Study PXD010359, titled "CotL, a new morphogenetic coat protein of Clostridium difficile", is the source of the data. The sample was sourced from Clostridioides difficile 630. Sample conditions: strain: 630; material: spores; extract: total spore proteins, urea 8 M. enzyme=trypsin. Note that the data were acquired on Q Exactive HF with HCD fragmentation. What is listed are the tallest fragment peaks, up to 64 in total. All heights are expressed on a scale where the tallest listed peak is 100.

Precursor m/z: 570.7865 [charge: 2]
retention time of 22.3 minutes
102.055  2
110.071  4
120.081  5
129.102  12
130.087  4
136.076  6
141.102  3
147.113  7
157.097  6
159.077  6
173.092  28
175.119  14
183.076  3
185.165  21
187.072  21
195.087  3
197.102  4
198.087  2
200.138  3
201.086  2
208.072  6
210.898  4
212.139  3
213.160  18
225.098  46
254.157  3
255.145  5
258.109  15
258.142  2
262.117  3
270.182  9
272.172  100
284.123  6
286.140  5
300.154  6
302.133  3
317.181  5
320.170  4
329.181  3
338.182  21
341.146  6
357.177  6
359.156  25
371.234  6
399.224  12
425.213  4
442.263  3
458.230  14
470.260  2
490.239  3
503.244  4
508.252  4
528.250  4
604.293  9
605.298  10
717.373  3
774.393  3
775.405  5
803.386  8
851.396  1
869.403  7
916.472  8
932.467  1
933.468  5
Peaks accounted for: 175.119 -> y1 | 272.172 -> y2 | 803.386 -> y7 | 916.472 -> y8 | 225.098 -> b2 | 338.182 -> b3 | 425.213 -> b4 | 869.403 -> b8 | 255.145 -> y2-NH3 | 320.170 -> b3-H2O | 508.252 -> b5-H2O | 851.396 -> b8-H2O | 197.102 -> a2 | 110.071 -> imm. H
Peptide: SHLSTIDDPR (almost certain, 99%)
Modifications: none
Calculated monoisotopic mass: 1139.5571 Da
Precursor error: +1.2 ppm
Cleavages seen: 5 of 9
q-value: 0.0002
Protein: Transcriptional regulator, LacI family (CD630_07760, Q189W9)
Residues: 288-297
Precursor neutral mass: 1139.558 Da
Stretches of unproven order: S1-H2, T5-D8